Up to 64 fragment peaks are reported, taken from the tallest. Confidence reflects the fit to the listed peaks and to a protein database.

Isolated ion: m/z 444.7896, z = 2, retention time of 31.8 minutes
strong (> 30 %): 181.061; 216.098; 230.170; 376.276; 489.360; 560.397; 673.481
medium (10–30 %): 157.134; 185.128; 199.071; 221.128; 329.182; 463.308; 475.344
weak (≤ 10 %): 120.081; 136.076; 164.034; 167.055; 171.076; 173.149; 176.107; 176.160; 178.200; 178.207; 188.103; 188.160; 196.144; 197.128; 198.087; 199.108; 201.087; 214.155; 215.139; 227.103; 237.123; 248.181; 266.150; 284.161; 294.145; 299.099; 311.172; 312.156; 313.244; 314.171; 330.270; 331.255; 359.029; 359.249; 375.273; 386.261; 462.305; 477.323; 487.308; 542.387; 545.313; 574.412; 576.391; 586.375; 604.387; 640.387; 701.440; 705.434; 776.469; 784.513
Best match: TLGGALK(tmt), 85% or none of these, 15%
Mods: a TMT 6/10/11-plex tag on K7
Formula: C37[13C]4H74N9[15N]O11
Theoretical neutral mass: 887.5643 Da
Matched intensity: 44%
Protein: Protein-glucosylgalactosylhydroxylysine glucosidase (Pgghg, Q8BP56)
Protein's organism: Mus musculus
Order not fixed by the main ion series: T1-L2
Labelled peaks: {"197.128": "b2-H2O", "215.139": "b2", "230.170": "cleaved tag", "311.172": "b4-H2O", "329.182": "b4", "359.249": "y1-NH3", "376.276": "y1", "489.360": "y2", "542.387": "y3-H2O", "560.397": "y3"}

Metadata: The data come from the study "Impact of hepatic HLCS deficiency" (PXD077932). The analysed material came from Mus musculus. Sample conditions: run type: fraction series; material: liver; genotype: Hlcs floxed; time: 24 h fasted; tmt mix: eGFP-injected control and iCre-injected Hlcs liver knockout; fraction: 17. Proteins were proteolysed with trypsin. Recorded with HCD fragmentation (instrument: Orbitrap Fusion Lumos).